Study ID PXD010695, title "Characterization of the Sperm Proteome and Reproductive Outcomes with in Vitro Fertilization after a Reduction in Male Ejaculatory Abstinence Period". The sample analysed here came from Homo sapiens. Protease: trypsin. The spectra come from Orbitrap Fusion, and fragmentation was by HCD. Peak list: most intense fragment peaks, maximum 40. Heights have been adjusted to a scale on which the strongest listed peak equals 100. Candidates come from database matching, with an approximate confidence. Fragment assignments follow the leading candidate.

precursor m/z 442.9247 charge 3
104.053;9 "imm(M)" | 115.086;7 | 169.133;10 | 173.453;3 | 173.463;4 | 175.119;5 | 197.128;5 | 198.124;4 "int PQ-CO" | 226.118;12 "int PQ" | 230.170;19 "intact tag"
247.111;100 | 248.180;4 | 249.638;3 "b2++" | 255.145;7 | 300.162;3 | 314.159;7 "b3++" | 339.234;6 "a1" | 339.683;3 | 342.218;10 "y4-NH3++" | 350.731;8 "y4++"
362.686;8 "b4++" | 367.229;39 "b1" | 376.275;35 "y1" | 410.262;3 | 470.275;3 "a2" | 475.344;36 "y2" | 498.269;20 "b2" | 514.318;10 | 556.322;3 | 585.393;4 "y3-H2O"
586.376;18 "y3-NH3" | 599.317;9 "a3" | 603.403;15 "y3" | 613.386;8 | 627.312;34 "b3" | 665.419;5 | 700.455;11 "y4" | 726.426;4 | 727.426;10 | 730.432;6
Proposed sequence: [+229.1629]-HMEPQVK[+229.1629], 99%
Formula: C53[13C]8H101N13[15N]2O15S
Monoisotopic mass: 1325.7531 Da
Observed mass: 1325.752 Da
Order not shown by the fragments: none